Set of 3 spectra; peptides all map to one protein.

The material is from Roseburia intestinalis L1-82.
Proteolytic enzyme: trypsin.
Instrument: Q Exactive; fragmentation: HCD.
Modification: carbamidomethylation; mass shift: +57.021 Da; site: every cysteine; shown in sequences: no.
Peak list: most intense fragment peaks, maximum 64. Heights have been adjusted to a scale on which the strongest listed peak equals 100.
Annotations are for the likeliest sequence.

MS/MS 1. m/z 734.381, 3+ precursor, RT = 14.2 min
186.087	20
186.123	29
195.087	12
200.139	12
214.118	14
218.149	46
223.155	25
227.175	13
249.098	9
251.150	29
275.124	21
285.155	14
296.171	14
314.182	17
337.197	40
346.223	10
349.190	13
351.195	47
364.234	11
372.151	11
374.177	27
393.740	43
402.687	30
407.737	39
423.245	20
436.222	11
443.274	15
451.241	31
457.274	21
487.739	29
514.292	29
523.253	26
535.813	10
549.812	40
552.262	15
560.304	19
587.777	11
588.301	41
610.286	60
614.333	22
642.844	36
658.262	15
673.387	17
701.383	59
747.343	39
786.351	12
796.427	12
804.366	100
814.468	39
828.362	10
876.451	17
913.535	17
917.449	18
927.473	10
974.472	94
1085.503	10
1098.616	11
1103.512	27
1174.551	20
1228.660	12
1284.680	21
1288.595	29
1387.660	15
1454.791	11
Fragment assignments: 218.149 = y2, 349.190 = y3, 436.222 = y4, 523.253 = y5, 610.286 = y6, 747.343 = y7, 374.177 = y7 2+, 804.366 = y8, 402.687 = y8 2+, 917.449 = y9, 974.472 = y10, 487.739 = y10 2+, 1103.512 = y11, 552.262 = y11 2+, 1174.551 = y12, 587.777 = y12 2+, 1288.595 = y13, 1387.660 = y14, 186.123 = b2, 314.182 = b3, 451.241 = b4, 588.301 = b5, 701.383 = b6, 351.195 = b6 2+, 814.468 = b7, 407.737 = b7 2+, 913.535 = b8, 457.274 = b8 2+, 514.292 = b9 2+, 1098.616 = b10, 549.812 = b10 2+, 614.333 = b11 2+, 1284.680 = b12, 642.844 = b12 2+, 1454.791 = b14, 796.427 = b15 2+, 200.139 = y2-H2O, 786.351 = y8-H2O, 1085.503 = y11-H2O, 296.171 = b3-H2O, 423.245 = a4, 560.304 = a5, 673.387 = a6, 186.087 = int(NA), 195.087 = int(GH), 214.118 = int(VN), 223.155 = int(HI-CO), 227.175 = int(II), 251.150 = int(HI), 275.124 = int(HH), 285.155 = int(VNA), 364.234 = int(HII), 372.151 = int(NAEG)
Assignment: GKQHHIIVNAEGIGHSSSMAK
ID confidence: 99%
Not ruled out: none in contention

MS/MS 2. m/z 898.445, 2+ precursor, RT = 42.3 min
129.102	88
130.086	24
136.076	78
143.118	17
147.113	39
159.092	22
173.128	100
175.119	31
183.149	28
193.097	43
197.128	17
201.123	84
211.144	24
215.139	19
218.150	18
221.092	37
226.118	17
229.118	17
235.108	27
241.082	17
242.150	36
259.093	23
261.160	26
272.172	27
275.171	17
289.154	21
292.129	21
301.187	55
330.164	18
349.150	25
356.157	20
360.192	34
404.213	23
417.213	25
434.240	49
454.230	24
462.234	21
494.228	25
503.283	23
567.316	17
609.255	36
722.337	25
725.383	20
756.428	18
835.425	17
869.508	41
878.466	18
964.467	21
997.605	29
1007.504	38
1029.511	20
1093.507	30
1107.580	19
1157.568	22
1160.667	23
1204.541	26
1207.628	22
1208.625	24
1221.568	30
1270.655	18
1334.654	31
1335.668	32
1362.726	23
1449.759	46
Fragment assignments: 147.113 = y1, 218.150 = y2, 494.228 = y4, 609.255 = y5, 722.337 = y6, 835.425 = y7, 964.467 = y8, 1093.507 = y9, 1221.568 = y10, 1334.654 = y11, 221.092 = b2, 292.129 = b3, 349.150 = b4, 462.234 = b5, 129.102 = y1-H2O, 130.086 = y1-NH3, 201.123 = y2-NH3, 330.164 = y3-NH3, 1029.511 = y9-CH4SO, 1157.568 = y10-CH4SO, 1204.541 = y10-NH3, 1270.655 = y11-CH4SO, 193.097 = a2, 434.240 = a5, 242.150 = int(AGL), 136.076 = imm(Y), 1335.668 = y11 isotope
Assignment: GYAGLLQEEIIDM[Oxidation]EAK
ID confidence: 99%
Not ruled out: none in contention

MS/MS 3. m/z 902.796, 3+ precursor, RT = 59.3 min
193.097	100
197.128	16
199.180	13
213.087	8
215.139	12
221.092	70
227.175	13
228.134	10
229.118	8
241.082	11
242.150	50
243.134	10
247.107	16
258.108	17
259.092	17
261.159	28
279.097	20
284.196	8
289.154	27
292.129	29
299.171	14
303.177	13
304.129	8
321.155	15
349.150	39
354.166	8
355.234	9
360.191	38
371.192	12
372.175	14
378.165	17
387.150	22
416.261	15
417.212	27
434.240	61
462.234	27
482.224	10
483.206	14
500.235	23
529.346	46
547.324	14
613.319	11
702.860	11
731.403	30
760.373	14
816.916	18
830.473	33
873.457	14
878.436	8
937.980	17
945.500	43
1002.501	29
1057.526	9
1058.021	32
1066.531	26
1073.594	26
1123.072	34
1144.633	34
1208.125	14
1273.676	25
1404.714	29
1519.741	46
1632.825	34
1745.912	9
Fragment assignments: 303.177 = y2, 416.261 = y3, 529.346 = y4, 731.403 = y6, 830.473 = y7, 945.500 = y8, 1073.594 = y9, 1144.633 = y10, 1273.676 = y11, 1404.714 = y12, 702.860 = y12 2+, 1519.741 = y13, 760.373 = y13 2+, 1632.825 = y14, 816.916 = y14 2+, 1745.912 = y15, 873.457 = y15 2+, 937.980 = y16 2+, 1002.501 = y17 2+, 1066.531 = y18 2+, 1123.072 = y19 2+, 1208.125 = y21 2+, 221.092 = b2, 292.129 = b3, 349.150 = b4, 462.234 = b5, 1058.021 = y18-NH3 2+, 1057.526 = b10-NH3, 193.097 = a2, 321.155 = a4, 434.240 = a5, 199.180 = int(LL-CO), 215.139 = int(EI-CO), 227.175 = int(LL), 229.118 = int(ID), 241.082 = int(EE-H2O), 242.150 = int(LQ), 243.134 = int(EI), 258.108 = int(QE), 259.092 = int(EE), 284.196 = int(GLL), 354.166 = int(EEI-H2O), 355.234 = int(LLQ), 371.192 = int(LQE), 372.175 = int(EEI), 387.150 = int(QEE), 500.235 = int(LQEE)
Assignment: GYAGLLQEEIIDMEAKDVSDIIQR
ID confidence: 99%
Not ruled out: none in contention

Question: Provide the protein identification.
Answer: ATP-dependent 6-phosphofructokinase (pfkA, C7G6D2).

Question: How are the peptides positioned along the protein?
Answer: GYAGLLQEEIIDMEAK (44-59), GYAGLLQEEIIDMEAKDVSDIIQR (44-67), GKQHHIIVNAEGIGHSSSMAK (217-237).

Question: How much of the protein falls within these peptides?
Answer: In residues: 45 of 324, or 14%.